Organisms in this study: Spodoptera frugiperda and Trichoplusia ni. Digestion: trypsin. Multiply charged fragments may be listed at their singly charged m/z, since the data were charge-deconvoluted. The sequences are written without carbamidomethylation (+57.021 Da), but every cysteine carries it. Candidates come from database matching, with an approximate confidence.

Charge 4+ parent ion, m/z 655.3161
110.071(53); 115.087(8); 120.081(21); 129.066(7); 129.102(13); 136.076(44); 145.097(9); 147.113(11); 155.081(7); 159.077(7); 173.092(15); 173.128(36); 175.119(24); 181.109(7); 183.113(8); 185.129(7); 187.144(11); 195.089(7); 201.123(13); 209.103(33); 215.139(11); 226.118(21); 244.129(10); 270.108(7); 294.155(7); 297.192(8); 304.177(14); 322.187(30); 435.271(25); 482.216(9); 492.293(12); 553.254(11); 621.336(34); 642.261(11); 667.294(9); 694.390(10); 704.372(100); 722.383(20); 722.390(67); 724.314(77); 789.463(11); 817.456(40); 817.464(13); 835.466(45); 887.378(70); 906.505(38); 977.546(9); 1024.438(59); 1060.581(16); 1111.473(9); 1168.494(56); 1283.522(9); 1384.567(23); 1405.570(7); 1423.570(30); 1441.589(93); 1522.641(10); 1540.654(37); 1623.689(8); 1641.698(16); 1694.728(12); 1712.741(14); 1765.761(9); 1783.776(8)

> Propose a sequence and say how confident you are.
HALIGETLAATVGTDGSHYGNACFR
Assignment confidence: 98%

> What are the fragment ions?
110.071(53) [Imm-H]; 115.087(8) [unknown]; 120.081(21) [Imm-F]; 129.066(7) [unknown]; 129.102(13) [unknown]; 136.076(44) [Imm-Y]; 145.097(9) [AT-CO internal]; 147.113(11) [unknown]; 155.081(7) [AT-H2O internal]; 159.077(7) [GT internal]; 173.092(15) [AT internal]; 173.128(36) [TV-CO internal]; 175.119(24) [y1]; 181.109(7) [a2]; 183.113(8) [TV-H2O internal]; 185.129(7) [AL internal]; 187.144(11) [TL-CO internal]; 195.089(7) [unknown]; 201.123(13) [TV internal]; 209.103(33) [b2]; 215.139(11) [TL internal]; 226.118(21) [AAT-H2O internal]; 244.129(10) [AAT internal]; 270.108(7) [unknown]; 294.155(7) [unknown]; 297.192(8) [unknown]; 304.177(14) [b3-H2O]; 322.187(30) [b3]; 435.271(25) [b4]; 482.216(9) [y3]; 492.293(12) [b5]; 553.254(11) [y4]; 621.336(34) [b6]; 642.261(11) [y11(2+)]; 667.294(9) [y5]; 694.390(10) [a7]; 704.372(100) [b7-H2O]; 722.383(20) [b7]; 722.390(67) [unknown]; 724.314(77) [y6]; 789.463(11) [unknown]; 817.456(40) [b8-H2O]; 817.464(13) [unknown]; 835.466(45) [b8]; 887.378(70) [y7]; 906.505(38) [b9]; 977.546(9) [b10]; 1024.438(59) [y8]; 1060.581(16) [b11-H2O]; 1111.473(9) [y9]; 1168.494(56) [y10]; 1283.522(9) [y11]; 1384.567(23) [y12]; 1405.570(7) [unknown]; 1423.570(30) [y13-H2O]; 1441.589(93) [y13]; 1522.641(10) [y14-H2O]; 1540.654(37) [y14]; 1623.689(8) [y15-H2O]; 1641.698(16) [y15]; 1694.728(12) [y16-H2O]; 1712.741(14) [y16]; 1765.761(9) [y17-H2O]; 1783.776(8) [y17]

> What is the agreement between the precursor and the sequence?
The theoretical m/z is 655.3159, which gives an error of +0.4 ppm.

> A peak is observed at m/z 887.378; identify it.
The signal at m/z 887.378 is annotated y7: the last 7 residues (YGNACFR), charge 1+.

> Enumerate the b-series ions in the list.
b2, b3, b4, b5, b6, b7, b8, b9 and b10.

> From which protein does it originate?
dihydropyrimidinase (SFRICE_006993, A0A2H1W4V5, Spodoptera frugiperda), residues 291 to 315; it is shared, with other genes numbering 1.